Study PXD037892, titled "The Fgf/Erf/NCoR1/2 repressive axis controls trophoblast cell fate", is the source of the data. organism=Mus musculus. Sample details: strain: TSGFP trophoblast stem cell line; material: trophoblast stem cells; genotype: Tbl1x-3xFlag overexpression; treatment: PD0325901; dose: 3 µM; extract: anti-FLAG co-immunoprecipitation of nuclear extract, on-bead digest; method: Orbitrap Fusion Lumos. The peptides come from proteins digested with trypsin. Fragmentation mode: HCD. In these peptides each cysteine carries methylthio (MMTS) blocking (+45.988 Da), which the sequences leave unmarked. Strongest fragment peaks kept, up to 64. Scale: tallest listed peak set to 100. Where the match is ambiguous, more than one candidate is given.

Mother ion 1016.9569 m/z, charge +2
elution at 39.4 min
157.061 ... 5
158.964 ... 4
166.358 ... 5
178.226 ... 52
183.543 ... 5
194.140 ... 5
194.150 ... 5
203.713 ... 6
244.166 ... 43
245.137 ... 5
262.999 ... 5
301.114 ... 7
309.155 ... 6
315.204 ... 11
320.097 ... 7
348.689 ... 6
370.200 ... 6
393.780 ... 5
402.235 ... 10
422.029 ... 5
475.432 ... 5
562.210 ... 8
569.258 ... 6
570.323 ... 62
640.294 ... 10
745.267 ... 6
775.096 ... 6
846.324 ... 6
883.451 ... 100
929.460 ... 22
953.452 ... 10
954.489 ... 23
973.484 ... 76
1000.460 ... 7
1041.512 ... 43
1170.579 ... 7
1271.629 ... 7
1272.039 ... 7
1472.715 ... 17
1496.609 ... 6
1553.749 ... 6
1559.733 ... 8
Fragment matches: 244.166: y2 | 315.204: y3 | 402.235: y4 | 570.323: y6 | 883.451: y9 | 954.489: y10 | 1041.512: y11 | 562.210: b6 | 157.061: b2-H2O | 745.267: b8-H2O | 846.324: b9-H2O | 301.114: internal QGN[Deamidated] | 569.258: internal PSEPAS
Hits:
- SSQGN[Deamidated]SSNTQSAPSEPASAPK 40%
- SSQGNSSNTQ[Deamidated]SAPSEPASAPK 20%
- SSQ[Deamidated]GNSSNTQSAPSEPASAPK 15%
- SSQGNSSN[Deamidated]TQSAPSEPASAPK 10%
Localization is not certain.
Organism: Mus musculus | Measured neutral mass: 2031.899 Da